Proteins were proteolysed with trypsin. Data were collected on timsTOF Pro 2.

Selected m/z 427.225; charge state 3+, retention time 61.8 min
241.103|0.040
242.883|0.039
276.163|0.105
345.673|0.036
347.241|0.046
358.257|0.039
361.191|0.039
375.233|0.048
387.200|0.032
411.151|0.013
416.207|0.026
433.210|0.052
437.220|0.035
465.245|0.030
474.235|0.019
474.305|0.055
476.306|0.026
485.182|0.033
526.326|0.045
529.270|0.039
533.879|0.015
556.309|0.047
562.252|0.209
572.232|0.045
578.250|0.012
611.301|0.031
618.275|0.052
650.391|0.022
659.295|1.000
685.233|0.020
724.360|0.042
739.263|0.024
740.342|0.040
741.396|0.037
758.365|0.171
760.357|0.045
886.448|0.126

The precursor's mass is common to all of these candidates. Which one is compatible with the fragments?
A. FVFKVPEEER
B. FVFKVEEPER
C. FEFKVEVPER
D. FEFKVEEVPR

Candidate A: FVFKVPEEER. Count the b and y ions that match: 5 for A, 3 for B, 0 for C and 0 for D.

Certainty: very high
Annotated peaks: 433.210 = y3 | 562.252 = y4 | 659.295 = y5 | 758.365 = y6 | 886.448 = y7 | 474.305 = int. VFKV